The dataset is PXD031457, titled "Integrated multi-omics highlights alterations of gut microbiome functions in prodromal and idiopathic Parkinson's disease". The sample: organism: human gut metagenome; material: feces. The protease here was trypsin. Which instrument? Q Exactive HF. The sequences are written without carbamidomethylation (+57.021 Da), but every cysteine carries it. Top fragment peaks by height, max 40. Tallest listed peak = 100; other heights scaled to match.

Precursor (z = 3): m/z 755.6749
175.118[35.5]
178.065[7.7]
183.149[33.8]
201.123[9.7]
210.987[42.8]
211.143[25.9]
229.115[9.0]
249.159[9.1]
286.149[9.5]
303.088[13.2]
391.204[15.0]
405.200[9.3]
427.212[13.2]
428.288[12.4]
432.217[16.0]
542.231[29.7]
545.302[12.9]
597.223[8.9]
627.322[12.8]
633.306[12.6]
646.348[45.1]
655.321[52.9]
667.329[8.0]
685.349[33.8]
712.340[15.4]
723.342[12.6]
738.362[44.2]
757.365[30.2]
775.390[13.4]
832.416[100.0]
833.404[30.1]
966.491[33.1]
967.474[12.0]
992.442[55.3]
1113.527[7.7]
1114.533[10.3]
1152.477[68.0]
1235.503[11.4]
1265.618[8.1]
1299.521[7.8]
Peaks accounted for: y1 at 175.118, y3 at 432.217, y4 at 545.302, y5 at 646.348, y6 at 775.390, y7 at 832.416, y8 at 992.442, y9 at 1152.477, y10 at 1299.521, b5 at 542.231, b6 at 655.321, b8(2+) at 427.212, b9 at 966.491, b10 at 1113.527, y2-17 at 286.149, y10-64 at 1235.503, b7-18 at 738.362, a6 at 627.322, int. PI-28 at 183.149, int. PI at 211.143, b10 13C at 1114.533
Match: AFEHGITPIM[Oxidation]CCGETLT[Formyl]QR - highly likely, 90%
Elemental formula: C94H149N27O32S3
Mass error: +0.2 ppm
Cleavages seen: 12 of 18
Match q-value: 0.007
Neutral mass: 2264.003 Da
Order not shown by the fragments: A1-G5, T7-P8, T17-Q18